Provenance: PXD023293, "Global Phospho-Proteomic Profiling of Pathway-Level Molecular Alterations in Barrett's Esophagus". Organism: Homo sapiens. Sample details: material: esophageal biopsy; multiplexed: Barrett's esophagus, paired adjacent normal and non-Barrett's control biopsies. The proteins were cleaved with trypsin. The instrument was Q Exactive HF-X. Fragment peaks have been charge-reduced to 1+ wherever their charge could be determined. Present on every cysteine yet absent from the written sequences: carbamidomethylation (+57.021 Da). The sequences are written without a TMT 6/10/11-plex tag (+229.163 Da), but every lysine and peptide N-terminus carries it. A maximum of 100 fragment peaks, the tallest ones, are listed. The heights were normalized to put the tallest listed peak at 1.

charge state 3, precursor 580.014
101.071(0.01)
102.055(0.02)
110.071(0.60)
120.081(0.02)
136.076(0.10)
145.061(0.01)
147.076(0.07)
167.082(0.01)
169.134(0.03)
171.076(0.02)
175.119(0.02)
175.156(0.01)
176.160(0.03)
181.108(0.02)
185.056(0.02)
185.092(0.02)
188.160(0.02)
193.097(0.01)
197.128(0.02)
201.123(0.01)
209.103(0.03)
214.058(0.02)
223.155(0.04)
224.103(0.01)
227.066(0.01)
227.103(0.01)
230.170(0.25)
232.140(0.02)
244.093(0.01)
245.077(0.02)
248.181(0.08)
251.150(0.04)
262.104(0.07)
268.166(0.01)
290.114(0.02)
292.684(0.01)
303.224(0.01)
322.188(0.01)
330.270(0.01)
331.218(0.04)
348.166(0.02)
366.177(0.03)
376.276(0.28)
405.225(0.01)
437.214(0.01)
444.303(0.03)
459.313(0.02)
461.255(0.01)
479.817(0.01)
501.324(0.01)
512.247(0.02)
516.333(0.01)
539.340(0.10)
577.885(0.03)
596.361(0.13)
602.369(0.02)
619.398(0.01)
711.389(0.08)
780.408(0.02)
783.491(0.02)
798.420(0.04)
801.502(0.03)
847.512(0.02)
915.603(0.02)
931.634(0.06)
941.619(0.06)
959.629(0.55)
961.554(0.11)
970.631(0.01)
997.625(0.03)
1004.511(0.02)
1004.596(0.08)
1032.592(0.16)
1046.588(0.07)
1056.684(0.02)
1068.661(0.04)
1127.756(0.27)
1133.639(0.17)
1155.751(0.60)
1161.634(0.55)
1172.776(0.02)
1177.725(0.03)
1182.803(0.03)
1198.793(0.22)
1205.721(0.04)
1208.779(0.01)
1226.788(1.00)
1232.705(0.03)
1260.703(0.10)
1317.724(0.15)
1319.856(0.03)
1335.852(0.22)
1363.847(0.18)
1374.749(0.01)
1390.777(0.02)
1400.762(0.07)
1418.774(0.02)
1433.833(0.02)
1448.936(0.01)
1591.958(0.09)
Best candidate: TIGTKPVAHIDQ
Match confidence: 99%
Mods: only the fixed ones
Molecular formula: C72[13C]8H134N18[15N]2O22
Theoretical neutral mass: 1737.0191 Da
Cleavages seen: 11 of 11
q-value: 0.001
Source protein: T-complex protein 1 subunit delta (CCT4, P50991)
Stretches of unproven order: none
Annotation:
m/z 147.076: y1
m/z 262.104: y2
m/z 512.247: y4
m/z 331.218: b1
m/z 444.303: b2
m/z 501.324: b3
m/z 602.369: b4
m/z 959.629: b5
m/z 1056.684: b6
m/z 1155.751: b7
m/z 1226.788: b8
m/z 1363.847: b9
m/z 1591.958: b11
m/z 244.093: y2-H2O
m/z 245.077: y2-NH3
m/z 941.619: b5-H2O
m/z 1208.779: b8-H2O
m/z 303.224: a1
m/z 931.634: a5
m/z 1127.756: a7
m/z 1198.793: a8
m/z 1335.852: a9
m/z 169.134: int PV-CO
m/z 181.108: int AH-CO
m/z 197.128: int PV
m/z 209.103: int AH
m/z 223.155: int HI-CO
m/z 251.150: int HI
m/z 268.166: int PVA
m/z 322.188: int AHI
m/z 366.177: int HID
m/z 405.225: int PVAH
m/z 437.214: int AHID
m/z 459.313: int TK
m/z 516.333: int GTK
m/z 101.071: Imm-Q
m/z 110.071: Imm-H
m/z 230.170: intact tag